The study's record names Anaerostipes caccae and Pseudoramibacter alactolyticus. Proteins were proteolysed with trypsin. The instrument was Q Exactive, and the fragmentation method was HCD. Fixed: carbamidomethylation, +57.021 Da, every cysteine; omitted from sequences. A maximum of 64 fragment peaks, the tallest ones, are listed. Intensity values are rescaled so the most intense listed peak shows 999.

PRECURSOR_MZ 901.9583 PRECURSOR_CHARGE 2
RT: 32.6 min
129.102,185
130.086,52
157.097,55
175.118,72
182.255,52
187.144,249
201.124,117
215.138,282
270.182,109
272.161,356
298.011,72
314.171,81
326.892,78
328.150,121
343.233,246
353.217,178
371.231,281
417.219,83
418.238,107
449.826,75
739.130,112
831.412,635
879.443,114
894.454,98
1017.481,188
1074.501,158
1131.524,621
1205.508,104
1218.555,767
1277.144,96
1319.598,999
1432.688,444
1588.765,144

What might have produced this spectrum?
TIGVLTSGGDAPAMNAATR
Probability: 99%

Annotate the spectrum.
mz,ion
129.102,GV-CO internal
157.097,GV internal
175.118,y1
187.144,a2
215.138,b2
270.182,IGV internal
272.161,b3
343.233,a4
353.217,b4-H2O
371.231,b4
418.238,y4
831.412,y8
1017.481,y10
1074.501,y11
1131.524,y12
1218.555,y13
1319.598,y14
1432.688,y15
1588.765,y17

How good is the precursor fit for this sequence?
From the calculated m/z, 901.9569, an error of +1.6 ppm follows.

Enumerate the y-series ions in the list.
y1, y4, y8, y10, y11, y12, y13, y14, y15 and y17.

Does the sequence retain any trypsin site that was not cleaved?
None were missed.

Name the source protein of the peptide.
ATP-dependent 6-phosphofructokinase (pfkA, B0MAK6, Anaerostipes caccae), residues 8 to 26.